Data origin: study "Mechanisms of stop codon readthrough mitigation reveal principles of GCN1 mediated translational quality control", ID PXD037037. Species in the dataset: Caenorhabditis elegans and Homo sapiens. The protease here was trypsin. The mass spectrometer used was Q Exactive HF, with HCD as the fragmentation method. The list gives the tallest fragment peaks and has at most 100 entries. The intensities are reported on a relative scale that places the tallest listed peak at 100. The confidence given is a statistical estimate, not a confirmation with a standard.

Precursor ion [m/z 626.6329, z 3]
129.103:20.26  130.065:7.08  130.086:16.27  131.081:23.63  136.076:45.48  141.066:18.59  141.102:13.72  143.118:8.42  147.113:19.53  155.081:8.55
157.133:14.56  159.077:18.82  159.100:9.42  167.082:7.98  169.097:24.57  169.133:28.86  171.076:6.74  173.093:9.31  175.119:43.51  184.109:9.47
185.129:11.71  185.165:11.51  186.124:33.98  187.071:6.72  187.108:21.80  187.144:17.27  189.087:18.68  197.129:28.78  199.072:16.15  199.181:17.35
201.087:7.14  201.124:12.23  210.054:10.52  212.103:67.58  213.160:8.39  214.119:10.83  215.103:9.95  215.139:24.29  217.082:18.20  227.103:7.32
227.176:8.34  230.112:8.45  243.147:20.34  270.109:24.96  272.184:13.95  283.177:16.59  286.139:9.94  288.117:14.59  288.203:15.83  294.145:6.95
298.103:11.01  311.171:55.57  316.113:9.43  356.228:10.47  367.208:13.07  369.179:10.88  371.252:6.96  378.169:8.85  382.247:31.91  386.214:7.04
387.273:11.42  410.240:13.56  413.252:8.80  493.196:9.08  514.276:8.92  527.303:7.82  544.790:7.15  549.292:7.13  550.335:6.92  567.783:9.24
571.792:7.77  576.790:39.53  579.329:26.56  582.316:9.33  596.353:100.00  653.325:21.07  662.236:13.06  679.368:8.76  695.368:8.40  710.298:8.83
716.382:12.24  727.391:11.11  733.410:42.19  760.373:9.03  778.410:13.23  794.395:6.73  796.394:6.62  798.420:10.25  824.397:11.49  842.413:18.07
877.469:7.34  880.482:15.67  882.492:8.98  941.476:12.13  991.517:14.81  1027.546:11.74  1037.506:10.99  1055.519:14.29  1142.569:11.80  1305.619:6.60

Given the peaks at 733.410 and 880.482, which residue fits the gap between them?
gap=147.072; residue=phenylalanine (F); residue mass=147.068

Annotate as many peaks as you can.
| m/z | ion |
|---|---|
| 230.11 | y2 |
| 386.21 | y3 |
| 596.35 | y5 |
| 733.41 | y6 |
| 367.21 | y6²⁺ |
| 880.48 | y7 |
| 1027.55 | y8 |
| 514.28 | y8²⁺ |
| 1142.57 | y9 |
| 571.79 | y9²⁺ |
| 1305.62 | y10 |
| 653.33 | y10²⁺ |
| 760.37 | y12²⁺ |
| 159.08 | b2 |
| 288.12 | b3 |
| 212.10 | y2-H2O |
| 579.33 | y5-NH3 |
| 716.38 | y6-NH3 |
| 141.07 | b2-H2O |
| 270.11 | b3-H2O |
| 131.08 | a2 |
| 286.14 | internal ADV |
| 298.10 | internal EAD-H2O |
| 316.11 | internal EAD |
| 493.20 | internal DVYD |
| 136.08 | Imm-Y |

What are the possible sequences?
ASEADVYDFFHPIRPN
Posterior probability: 0.99

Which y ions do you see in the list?
y2, y3, y5, y6, y7, y8, y9, y10 and y12.

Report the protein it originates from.
RRM domain-containing protein (hrpf-1, Q9BIB7, Caenorhabditis elegans), residues 482 to 497.

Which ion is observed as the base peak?
It is y5 at m/z 596.353: the last 5 residues (PIRPN), charge 1+.